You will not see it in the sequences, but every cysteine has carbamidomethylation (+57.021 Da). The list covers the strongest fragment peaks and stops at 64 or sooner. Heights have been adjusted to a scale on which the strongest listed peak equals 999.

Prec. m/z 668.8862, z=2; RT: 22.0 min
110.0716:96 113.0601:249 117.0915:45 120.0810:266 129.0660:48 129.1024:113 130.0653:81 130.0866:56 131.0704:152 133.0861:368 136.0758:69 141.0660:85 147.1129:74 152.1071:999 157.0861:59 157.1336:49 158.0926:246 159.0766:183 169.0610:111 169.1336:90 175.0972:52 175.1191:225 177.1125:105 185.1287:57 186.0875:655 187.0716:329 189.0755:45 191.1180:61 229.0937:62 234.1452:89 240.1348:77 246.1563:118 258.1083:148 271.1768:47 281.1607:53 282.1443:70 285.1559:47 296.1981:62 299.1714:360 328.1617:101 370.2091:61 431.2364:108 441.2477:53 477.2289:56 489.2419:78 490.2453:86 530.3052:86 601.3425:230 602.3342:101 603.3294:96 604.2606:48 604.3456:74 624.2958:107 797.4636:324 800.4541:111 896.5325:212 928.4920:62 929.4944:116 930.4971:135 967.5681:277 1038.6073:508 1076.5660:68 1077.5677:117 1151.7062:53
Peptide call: NAIAAVK[Crotonyl]AVNAAR
Match confidence: firm
Modifications: crotonylation on K7
Precursor mass error: -3.3 ppm
Cleavages seen: 10 of 12
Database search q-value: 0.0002
From protein: L-serine dehydratase 2 (sdaB, P30744)
Protein's organism: Escherichia coli
Neutral mass: 1335.758 Da
Residues whose order the peaks leave open: N1-A2, N10-A11
Peak assignments: int. AI-CO (157.1336); a2 (158.0926); b2-NH3 (169.0610); y1 (175.1191); int. AI (185.1287); b2 (186.0875); y2 (246.1563); a3 (271.1768); b3-H2O (281.1607); b3-NH3 (282.1443); int. AVN (285.1559); int. VK[Crotonyl] (296.1981); b3 (299.1714); b4 (370.2091); y4 (431.2364); b5 (441.2477); y5 (530.3052); y6 (601.3425); y7 (797.4636); y8 (896.5325); y9 (967.5681); y10 (1038.6073)

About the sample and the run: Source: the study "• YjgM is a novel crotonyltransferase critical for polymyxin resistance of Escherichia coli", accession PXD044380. The origin of the sample is Escherichia coli. The study asks whether lysine crotonylation occurs in Escherichia coli and how the crotonyltransferase YjgM affects polymyxin resistance through crotonylation of PmrA. Crotonylated peptides were enriched from whole-cell protein digests and analysed by LC-MS/MS. Only one wild-type run is deposited here. Recorded for this sample: material: whole-cell protein; genotype: wild type; extract: crotonyl-lysine peptide enrichment. The sample was digested using trypsin. Data were collected with HCD fragmentation on Q Exactive.